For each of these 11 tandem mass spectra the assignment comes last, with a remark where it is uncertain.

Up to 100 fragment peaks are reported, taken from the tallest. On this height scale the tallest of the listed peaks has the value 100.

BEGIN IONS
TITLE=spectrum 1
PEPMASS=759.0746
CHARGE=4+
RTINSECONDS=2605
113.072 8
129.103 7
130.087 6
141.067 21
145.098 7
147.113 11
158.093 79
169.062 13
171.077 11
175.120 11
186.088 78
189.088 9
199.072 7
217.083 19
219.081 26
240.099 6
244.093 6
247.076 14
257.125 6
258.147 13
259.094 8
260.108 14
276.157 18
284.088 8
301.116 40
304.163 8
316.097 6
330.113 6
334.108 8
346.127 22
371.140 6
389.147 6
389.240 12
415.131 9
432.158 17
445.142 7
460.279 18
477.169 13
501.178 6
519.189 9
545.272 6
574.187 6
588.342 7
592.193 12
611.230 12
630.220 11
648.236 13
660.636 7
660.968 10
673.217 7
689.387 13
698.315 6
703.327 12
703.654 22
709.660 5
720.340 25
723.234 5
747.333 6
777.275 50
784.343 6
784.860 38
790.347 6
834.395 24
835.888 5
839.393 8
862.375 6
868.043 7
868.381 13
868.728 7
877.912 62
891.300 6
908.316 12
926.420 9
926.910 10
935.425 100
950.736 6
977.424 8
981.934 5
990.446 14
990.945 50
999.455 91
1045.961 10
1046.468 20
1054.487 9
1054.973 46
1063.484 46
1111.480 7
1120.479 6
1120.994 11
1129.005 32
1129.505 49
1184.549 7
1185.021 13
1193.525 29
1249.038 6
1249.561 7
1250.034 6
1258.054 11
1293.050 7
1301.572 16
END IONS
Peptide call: NADMSEEMQQDSVEC[+57.0215]ATQALEKYNIE
Posterior probability: 90%
Other possibilities: nothing close
Theoretical neutral mass: 3032.2685 Da
Mass error: +0.3 ppm
Matched intensity: 73%
Taxon: Homo sapiens
Residues the ladder does not order: N1-A2, C15-E26
Ions assigned: 158.093 -> a2, 169.062 -> b2-NH3, 186.088 -> b2, 189.088 -> internal SE-CO, 199.072 -> internal SE-H2O, 217.083 -> internal SE, 219.081 -> internal MS, 244.093 -> internal QD, 247.076 -> internal DM, 257.125 -> internal QQ, 258.147 -> internal EK, 259.094 -> internal EE, 260.108 -> internal MQ, 284.088 -> b3-NH3, 301.116 -> b3, 316.097 -> internal DMS-H2O, 334.108 -> internal DMS, 371.140 -> internal EMQ-H2O, 389.147 -> internal EMQ, 415.131 -> b4-NH3, 432.158 -> b4, 501.178 -> b5-H2O, 519.189 -> b5, 545.272 -> y9-H2O²⁺, 630.220 -> b6-H2O, 648.236 -> b6, 720.340 -> y12²⁺, 777.275 -> b7, 784.860 -> y13²⁺, 834.395 -> y14²⁺, 877.912 -> y15²⁺, 891.300 -> b8-NH3, 908.316 -> b8, 926.420 -> y16-H2O²⁺, 926.910 -> y16-NH3²⁺, 935.425 -> y16²⁺, 990.446 -> y17-H2O²⁺, 990.945 -> y17-NH3²⁺, 999.455 -> y17²⁺, 1054.487 -> y18-H2O²⁺, 1054.973 -> y18-NH3²⁺, 1063.484 -> y18²⁺, 1120.479 -> y19-NH3²⁺, 1129.005 -> y19²⁺, 1129.505 -> y19²⁺ 13C, 1184.549 -> y20-H2O²⁺, 1185.021 -> y20-NH3²⁺, 1193.525 -> y20²⁺, 1249.038 -> y21-H2O²⁺, 1249.561 -> y21-NH3²⁺, 1258.054 -> y21²⁺, 1293.050 -> y22-NH3²⁺, 1301.572 -> y22²⁺

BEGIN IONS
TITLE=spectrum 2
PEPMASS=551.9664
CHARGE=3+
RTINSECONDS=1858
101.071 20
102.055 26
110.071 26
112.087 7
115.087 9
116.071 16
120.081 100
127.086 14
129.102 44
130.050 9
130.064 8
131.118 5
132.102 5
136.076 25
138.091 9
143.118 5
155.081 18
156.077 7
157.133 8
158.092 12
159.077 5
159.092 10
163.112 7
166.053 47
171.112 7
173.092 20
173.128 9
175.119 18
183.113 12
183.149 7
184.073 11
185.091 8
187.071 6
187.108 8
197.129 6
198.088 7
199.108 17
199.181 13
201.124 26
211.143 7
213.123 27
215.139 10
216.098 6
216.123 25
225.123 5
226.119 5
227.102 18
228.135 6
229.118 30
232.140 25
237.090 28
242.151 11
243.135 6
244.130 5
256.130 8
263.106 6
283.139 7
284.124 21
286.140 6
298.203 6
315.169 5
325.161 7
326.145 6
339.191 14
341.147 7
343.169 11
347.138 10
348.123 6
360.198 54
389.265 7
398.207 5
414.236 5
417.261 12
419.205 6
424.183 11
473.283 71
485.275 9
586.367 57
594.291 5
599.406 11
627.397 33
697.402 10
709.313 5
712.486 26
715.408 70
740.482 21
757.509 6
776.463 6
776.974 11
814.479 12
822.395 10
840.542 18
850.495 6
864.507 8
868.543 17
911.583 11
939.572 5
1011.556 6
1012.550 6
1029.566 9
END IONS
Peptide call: LDLGPEGGTVELIQGR
Posterior probability: 99%
Other possibilities: nothing close
Theoretical neutral mass: 1652.8733 Da
Mass error: +2.4 ppm
Matched intensity: 35%
Taxon: Homo sapiens
Residues the ladder does not order: L1-D2, L3-E6, G7-T9
Ions assigned: 101.071 -> imm Q, 102.055 -> imm E, 112.087 -> imm R-NH3, 158.092 -> y1-NH3, 175.119 -> y1, 198.088 -> internal GGT-H2O, 201.124 -> a2, 216.098 -> internal GGT, 229.118 -> b2, 232.140 -> y2, 284.124 -> internal GPE, 286.140 -> internal DLG, 315.169 -> internal GGTV, 341.147 -> internal GPEG, 343.169 -> y3-NH3, 360.198 -> y3, 473.283 -> y4, 586.367 -> y5, 697.402 -> y6-H2O, 715.408 -> y6, 814.479 -> y7, 822.395 -> b9-H2O, 1011.556 -> y10-H2O, 1012.550 -> y10-NH3, 1029.566 -> y10

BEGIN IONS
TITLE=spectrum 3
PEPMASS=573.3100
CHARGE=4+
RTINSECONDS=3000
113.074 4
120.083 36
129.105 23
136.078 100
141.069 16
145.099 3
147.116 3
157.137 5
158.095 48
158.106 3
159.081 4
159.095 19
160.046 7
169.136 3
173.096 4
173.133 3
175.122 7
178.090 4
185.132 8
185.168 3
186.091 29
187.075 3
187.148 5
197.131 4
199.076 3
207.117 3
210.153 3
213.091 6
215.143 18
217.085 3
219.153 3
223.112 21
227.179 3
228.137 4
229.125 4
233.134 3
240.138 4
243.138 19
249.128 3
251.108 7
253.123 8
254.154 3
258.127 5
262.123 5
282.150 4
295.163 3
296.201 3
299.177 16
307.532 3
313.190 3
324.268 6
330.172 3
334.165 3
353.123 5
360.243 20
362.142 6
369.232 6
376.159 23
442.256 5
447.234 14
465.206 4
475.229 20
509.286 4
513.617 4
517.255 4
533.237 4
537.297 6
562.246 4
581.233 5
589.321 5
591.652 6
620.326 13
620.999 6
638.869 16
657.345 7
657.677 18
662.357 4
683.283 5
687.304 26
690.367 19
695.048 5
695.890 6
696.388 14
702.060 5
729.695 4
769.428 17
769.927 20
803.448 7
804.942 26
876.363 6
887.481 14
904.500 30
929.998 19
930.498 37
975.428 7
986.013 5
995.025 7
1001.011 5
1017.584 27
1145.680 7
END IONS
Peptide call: [+42.0106]-TATDKSTGKVNKITITNDKGR
Posterior probability: 90%
Other possibilities: nothing close
Theoretical neutral mass: 2289.2288 Da
Mass error: -7.8 ppm
Matched intensity: 20%
Taxon: Homo sapiens
Residues the ladder does not order: T1-N11, K19-G20
Ions assigned: 158.095 -> y1-NH3, 159.095 -> y4³⁺, 175.122 -> y1, 295.163 -> y5²⁺, 360.243 -> y3, 589.321 -> y5, 690.367 -> y6, 803.448 -> y7, 887.481 -> y8-NH3, 904.500 -> y8, 1017.584 -> y9, 1145.680 -> y10

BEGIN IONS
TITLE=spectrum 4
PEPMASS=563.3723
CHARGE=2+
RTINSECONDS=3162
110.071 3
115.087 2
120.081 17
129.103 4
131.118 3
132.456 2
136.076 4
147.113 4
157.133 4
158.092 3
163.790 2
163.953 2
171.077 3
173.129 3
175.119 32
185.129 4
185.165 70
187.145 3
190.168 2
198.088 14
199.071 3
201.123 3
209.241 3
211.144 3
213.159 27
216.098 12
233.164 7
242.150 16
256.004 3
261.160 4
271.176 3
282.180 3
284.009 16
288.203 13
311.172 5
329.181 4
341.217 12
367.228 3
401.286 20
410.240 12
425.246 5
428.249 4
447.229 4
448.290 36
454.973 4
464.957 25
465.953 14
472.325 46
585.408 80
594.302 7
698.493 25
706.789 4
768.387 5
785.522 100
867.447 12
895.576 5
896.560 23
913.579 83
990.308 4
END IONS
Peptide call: VLQSILAIIR
Posterior probability: 99%
Other possibilities: nothing close
Theoretical neutral mass: 1124.7281 Da
Mass error: +1.7 ppm
Matched intensity: 79%
Taxon: Homo sapiens
Residues the ladder does not order: V1-L2
Ions assigned: 157.133 -> internal LA-CO, 158.092 -> y1-NH3, 173.129 -> internal SI-CO, 175.119 -> y1, 185.129 -> internal LA, 185.165 -> a2, 198.088 -> internal QS-H2O, 201.123 -> internal SI, 213.159 -> b2, 216.098 -> internal QS, 242.150 -> internal LQ, 271.176 -> y2-NH3, 288.203 -> y2, 311.172 -> internal LQS-H2O, 329.181 -> internal LQS, 341.217 -> b3, 401.286 -> y3, 410.240 -> b4-H2O, 428.249 -> b4, 448.290 -> y8-H2O²⁺, 472.325 -> y4, 585.408 -> y5, 698.493 -> y6, 785.522 -> y7, 895.576 -> y8-H2O, 896.560 -> y8-NH3, 913.579 -> y8

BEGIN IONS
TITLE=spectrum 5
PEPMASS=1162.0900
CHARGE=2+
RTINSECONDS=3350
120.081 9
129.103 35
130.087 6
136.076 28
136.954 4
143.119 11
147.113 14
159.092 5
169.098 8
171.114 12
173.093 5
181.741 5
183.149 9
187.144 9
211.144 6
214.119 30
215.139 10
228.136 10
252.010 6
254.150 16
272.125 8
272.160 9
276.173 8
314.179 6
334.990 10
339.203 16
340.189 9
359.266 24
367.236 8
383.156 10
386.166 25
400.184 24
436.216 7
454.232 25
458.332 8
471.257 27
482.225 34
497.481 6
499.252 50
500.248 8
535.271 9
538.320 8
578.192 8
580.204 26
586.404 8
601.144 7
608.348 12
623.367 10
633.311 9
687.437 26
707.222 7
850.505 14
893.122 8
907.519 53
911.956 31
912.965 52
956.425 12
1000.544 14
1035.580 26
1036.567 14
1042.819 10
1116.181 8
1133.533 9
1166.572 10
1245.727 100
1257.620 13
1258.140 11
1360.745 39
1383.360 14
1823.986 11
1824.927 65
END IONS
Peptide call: DVNLPC[+57.0215]TYDPLQGYTQVLVK
Posterior probability: 90%
Other possibilities: nothing close
Theoretical neutral mass: 2322.1566 Da
Mass error: +3.8 ppm
Matched intensity: 35%
Taxon: Homo sapiens
Residues the ladder does not order: D1-Y8, P10-L11, T15-Q16, L18-V19
Ions assigned: 129.103 -> y1-H2O, 130.087 -> y1-NH3, 136.076 -> imm Y, 147.113 -> y1, 339.203 -> internal PLQ, 359.266 -> y3, 454.232 -> internal DPLQ, 458.332 -> y4, 623.367 -> y11²⁺, 687.437 -> y6, 850.505 -> y7, 907.519 -> y8, 1035.580 -> y9, 1245.727 -> y11, 1360.745 -> y12

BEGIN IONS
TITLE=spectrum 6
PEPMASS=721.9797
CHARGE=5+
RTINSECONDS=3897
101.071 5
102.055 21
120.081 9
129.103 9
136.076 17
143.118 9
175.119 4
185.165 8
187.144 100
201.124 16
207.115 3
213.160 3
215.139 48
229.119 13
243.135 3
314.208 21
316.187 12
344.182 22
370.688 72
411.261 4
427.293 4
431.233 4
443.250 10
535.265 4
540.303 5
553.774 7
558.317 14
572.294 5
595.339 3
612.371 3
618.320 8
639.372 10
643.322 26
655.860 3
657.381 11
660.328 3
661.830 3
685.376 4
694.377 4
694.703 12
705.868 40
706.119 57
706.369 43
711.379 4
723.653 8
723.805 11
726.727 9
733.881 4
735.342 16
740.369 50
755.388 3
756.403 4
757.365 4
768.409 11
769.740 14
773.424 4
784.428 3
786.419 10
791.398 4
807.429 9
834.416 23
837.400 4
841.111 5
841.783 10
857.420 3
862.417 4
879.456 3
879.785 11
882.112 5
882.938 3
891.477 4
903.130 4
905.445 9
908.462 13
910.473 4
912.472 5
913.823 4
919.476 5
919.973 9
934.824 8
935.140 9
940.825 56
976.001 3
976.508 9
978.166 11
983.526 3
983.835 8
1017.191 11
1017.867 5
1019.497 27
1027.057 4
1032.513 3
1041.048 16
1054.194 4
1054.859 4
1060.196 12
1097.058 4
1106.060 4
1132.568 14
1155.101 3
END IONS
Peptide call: TITLEVEPSDTIENVKAKIQDKEGIPPDQ[+0.9840]QRL
Posterior probability: 45%
Other possibilities: TITLEVEPSDTIENVKAKIQDKEGIPPDQQ[+0.9840]RL (prob. 40%); anything else (prob. 15%)
Ions assigned (best match): 101.071 -> imm Q, 102.055 -> imm E, 187.144 -> a2, 215.139 -> b2, 316.187 -> b3, 370.688 -> y6-NH3²⁺, 411.261 -> b4-H2O, 443.250 -> internal TLEV, 540.303 -> b5-H2O, 558.317 -> b5, 639.372 -> b6-H2O, 657.381 -> b6, 660.328 -> y5, 694.703 -> b19³⁺, 726.727 -> y19³⁺, 740.369 -> y6-NH3, 757.365 -> y6, 768.409 -> b7-H2O, 769.740 -> y20³⁺, 786.419 -> b7, 807.429 -> y21³⁺, 837.400 -> y7-NH3, 841.111 -> y22³⁺, 879.456 -> y23³⁺, 908.462 -> y24³⁺, 910.473 -> y16-NH3²⁺, 912.472 -> b17-NH3²⁺, 940.825 -> y25³⁺, 976.001 -> b18-H2O²⁺, 976.508 -> b18-NH3²⁺, 983.835 -> y26³⁺, 1097.058 -> b20-NH3²⁺

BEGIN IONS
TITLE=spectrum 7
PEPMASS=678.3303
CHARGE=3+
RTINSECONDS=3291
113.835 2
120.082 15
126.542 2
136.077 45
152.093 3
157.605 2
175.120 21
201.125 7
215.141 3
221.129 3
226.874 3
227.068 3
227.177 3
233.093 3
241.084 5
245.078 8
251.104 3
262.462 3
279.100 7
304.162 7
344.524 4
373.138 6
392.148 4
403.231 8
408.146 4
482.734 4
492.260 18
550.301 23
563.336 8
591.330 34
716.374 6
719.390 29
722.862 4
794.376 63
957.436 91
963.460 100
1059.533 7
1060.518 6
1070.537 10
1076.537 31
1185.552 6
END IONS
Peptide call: SRTFVQEDIYDEFVER
Posterior probability: 99%
Other possibilities: nothing close
Theoretical neutral mass: 2031.9538 Da
Mass error: +7.5 ppm
Matched intensity: 87%
Taxon: Homo sapiens
Residues the ladder does not order: S1-F4, D11-E12
Ions assigned: 120.082 -> imm F, 136.077 -> imm Y, 175.120 -> y1, 227.068 -> internal ED-H2O, 245.078 -> internal ED, 251.104 -> internal YD-CO, 279.100 -> internal YD, 304.162 -> y2, 373.138 -> internal QED, 392.148 -> internal DEF, 403.231 -> y3, 408.146 -> internal YDE, 492.260 -> b4, 550.301 -> y4, 563.336 -> a5, 591.330 -> b5, 719.390 -> b6, 794.376 -> y6, 957.436 -> y7, 963.460 -> b8, 1076.537 -> b9, 1185.552 -> y9

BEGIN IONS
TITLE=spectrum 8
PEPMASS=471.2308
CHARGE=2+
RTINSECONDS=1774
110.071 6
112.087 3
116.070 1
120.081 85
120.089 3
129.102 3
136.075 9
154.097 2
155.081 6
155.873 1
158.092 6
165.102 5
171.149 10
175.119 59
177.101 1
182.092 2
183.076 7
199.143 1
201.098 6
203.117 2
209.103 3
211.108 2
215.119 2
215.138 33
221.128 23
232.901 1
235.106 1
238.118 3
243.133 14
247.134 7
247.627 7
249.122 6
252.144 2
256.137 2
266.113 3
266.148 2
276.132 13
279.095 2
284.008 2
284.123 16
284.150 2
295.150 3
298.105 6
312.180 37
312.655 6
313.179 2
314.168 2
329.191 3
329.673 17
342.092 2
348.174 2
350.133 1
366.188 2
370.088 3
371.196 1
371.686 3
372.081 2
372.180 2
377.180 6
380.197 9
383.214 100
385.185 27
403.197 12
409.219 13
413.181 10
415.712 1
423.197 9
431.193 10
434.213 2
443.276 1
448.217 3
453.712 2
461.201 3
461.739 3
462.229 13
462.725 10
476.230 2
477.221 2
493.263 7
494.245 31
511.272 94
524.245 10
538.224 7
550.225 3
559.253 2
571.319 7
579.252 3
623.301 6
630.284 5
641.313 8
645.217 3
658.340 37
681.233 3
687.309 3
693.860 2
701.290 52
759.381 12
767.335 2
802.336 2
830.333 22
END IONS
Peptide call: [-17.0265]-QATFQAHR
Posterior probability: 99%
Other possibilities: nothing close
Theoretical neutral mass: 940.4515 Da
Mass error: -4.7 ppm
Matched intensity: 67%
Taxon: Homo sapiens
Residues the ladder does not order: none
Ions assigned: 110.071 -> imm H, 112.087 -> imm R-NH3, 120.081 -> imm F, 155.081 -> a2, 158.092 -> y1-NH3, 175.119 -> y1, 183.076 -> b2, 209.103 -> internal AH, 221.128 -> internal TF-CO, 247.627 -> y4-NH3²⁺, 249.122 -> internal TF, 256.137 -> y4²⁺, 266.113 -> b3-H2O, 276.132 -> internal FQ, 284.123 -> b3, 295.150 -> y2-NH3, 312.180 -> y2, 329.673 -> y5²⁺, 366.188 -> y3-NH3, 371.196 -> y6-H2O²⁺, 371.686 -> y6-NH3²⁺, 377.180 -> internal TFQ, 380.197 -> y6²⁺, 383.214 -> y3, 403.197 -> a4, 413.181 -> b4-H2O, 415.712 -> y7²⁺, 431.193 -> b4, 448.217 -> internal ATFQ, 462.229 -> precursor-H2O²⁺, 462.725 -> precursor-NH3²⁺, 493.263 -> y4-H2O, 494.245 -> y4-NH3, 511.272 -> y4, 559.253 -> b5, 630.284 -> b6, 641.313 -> y5-NH3, 658.340 -> y5, 759.381 -> y6, 767.335 -> b7

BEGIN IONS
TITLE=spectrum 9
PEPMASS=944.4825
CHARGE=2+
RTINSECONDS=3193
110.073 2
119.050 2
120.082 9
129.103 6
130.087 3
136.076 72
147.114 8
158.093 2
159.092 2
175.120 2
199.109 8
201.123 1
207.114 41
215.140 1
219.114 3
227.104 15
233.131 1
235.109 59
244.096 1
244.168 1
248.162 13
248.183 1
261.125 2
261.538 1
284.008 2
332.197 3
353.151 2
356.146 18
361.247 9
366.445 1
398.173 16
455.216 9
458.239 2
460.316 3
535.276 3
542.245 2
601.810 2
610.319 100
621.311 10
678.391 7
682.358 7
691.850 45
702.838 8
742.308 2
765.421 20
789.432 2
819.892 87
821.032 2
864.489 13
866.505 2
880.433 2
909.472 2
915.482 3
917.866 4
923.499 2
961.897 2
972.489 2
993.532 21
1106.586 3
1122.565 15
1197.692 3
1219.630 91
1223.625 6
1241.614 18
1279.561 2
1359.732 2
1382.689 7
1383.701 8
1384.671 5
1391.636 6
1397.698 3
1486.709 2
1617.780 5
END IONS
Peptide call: [+42.0106]-TKSFYPEEVSSMVLTK
Posterior probability: 90%
Other possibilities: TK[+42.0106]SFYPEEVSSMVLTK (prob. 10%)
Theoretical neutral mass: 1886.9336 Da
Mass error: +8.9 ppm
Matched intensity: 74%
Taxon: Homo sapiens
Residues the ladder does not order: T1-F4, S11-M12
Ions assigned (best match): 120.082 -> imm F, 129.103 -> y1-H2O, 130.087 -> y1-NH3, 136.076 -> imm Y, 147.114 -> y1, 199.109 -> internal PE-CO, 207.114 -> internal SF-CO, 215.140 -> internal LT, 227.104 -> internal PE, 233.131 -> internal YP-CO, 235.109 -> internal SF, 244.168 -> a2, 248.162 -> y2, 261.125 -> internal YP, 356.146 -> internal PEE, 361.247 -> y3, 398.173 -> internal SFY, 455.216 -> internal PEEV, 460.316 -> y4, 542.245 -> internal PEEVS, 601.810 -> y11-NH3²⁺, 610.319 -> y11²⁺, 678.391 -> y6, 691.850 -> y12²⁺, 765.421 -> y7, 864.489 -> y8, 993.532 -> y9, 1122.565 -> y10, 1219.630 -> y11, 1382.689 -> y12, 1383.701 -> y12 13C

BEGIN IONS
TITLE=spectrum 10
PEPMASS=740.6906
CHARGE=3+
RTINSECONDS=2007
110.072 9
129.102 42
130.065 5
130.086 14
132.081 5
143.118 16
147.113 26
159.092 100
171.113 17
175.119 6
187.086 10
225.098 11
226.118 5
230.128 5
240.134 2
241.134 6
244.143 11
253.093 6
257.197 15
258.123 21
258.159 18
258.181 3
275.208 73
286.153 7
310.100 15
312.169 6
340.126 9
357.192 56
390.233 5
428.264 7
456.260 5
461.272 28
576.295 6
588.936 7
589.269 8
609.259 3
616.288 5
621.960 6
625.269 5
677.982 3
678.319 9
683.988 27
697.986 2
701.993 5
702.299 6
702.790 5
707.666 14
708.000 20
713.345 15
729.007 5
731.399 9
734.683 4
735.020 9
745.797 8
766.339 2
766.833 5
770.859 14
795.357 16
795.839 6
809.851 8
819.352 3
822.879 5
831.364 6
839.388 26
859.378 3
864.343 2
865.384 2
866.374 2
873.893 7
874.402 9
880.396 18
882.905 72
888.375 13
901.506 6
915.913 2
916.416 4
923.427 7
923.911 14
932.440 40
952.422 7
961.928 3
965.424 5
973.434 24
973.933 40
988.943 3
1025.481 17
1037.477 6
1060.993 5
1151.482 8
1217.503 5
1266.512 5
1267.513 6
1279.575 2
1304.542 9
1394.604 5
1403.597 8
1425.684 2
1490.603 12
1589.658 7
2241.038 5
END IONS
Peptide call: VAWVSHDSTVC[+57.0215]LADADKKM[+15.9949]A
Posterior probability: 90%
Other possibilities: nothing close
Theoretical neutral mass: 2219.0351 Da
Mass error: +6.7 ppm
Matched intensity: 41%
Taxon: Homo sapiens
Residues the ladder does not order: S8-A20
Ions assigned: 110.072 -> imm H, 143.118 -> a2, 159.092 -> imm W, 171.113 -> b2, 340.126 -> internal SHD, 357.192 -> b3, 456.260 -> b4, 621.960 -> y17³⁺, 683.988 -> y18³⁺, 707.666 -> y19³⁺, 708.000 -> y19³⁺ 13C, 713.345 -> y13²⁺, 734.683 -> precursor-H2O³⁺, 735.020 -> precursor-NH3³⁺, 770.859 -> y14²⁺, 839.388 -> y15²⁺, 873.893 -> y16-H2O²⁺, 874.402 -> y16-H2O²⁺ 13C, 882.905 -> y16²⁺, 923.427 -> y17-H2O²⁺, 932.440 -> y17²⁺, 1025.481 -> y18²⁺, 1060.993 -> y19²⁺, 1425.684 -> y13

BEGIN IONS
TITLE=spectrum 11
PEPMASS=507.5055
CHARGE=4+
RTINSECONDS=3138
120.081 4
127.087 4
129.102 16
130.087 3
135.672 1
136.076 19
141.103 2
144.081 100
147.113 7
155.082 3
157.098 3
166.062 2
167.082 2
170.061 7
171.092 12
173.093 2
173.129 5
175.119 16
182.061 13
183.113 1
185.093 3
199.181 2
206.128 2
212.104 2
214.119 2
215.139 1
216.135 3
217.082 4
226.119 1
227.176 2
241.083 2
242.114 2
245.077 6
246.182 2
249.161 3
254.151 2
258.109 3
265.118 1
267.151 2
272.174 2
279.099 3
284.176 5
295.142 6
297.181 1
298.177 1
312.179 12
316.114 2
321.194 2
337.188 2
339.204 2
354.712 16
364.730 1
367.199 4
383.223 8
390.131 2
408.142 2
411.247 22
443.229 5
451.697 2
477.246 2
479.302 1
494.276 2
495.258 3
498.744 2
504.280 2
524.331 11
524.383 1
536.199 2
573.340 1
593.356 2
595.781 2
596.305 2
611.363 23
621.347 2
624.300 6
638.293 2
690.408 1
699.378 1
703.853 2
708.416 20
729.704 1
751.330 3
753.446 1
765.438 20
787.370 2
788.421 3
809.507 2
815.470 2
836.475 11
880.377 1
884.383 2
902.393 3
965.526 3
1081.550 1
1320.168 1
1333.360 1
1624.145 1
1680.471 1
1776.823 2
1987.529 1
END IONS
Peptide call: [+43.0058]-WISKPEYDEAGPSIVHR
Posterior probability: 99%
Other possibilities: nothing close
Theoretical neutral mass: 2025.9908 Da
Mass error: +1.0 ppm
Matched intensity: 39%
Taxon: Homo sapiens
Residues the ladder does not order: W1-D8
Ions assigned: 136.076 -> imm Y, 175.119 -> y1, 206.128 -> y3²⁺, 226.119 -> internal AGP, 242.114 -> internal GPS, 258.109 -> internal EAG, 297.181 -> y5-H2O²⁺, 298.177 -> internal PSI, 312.179 -> y2, 316.114 -> internal DEA, 354.712 -> y6²⁺, 383.223 -> y7²⁺, 390.131 -> internal EYD-H2O, 408.142 -> internal EYD, 411.247 -> y3, 524.331 -> y4, 593.356 -> y5-H2O, 611.363 -> y5, 690.408 -> y6-H2O, 708.416 -> y6, 765.438 -> y7, 836.475 -> y8, 965.526 -> y9

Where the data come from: Organism of origin: Homo sapiens. Ions fragmented via HCD.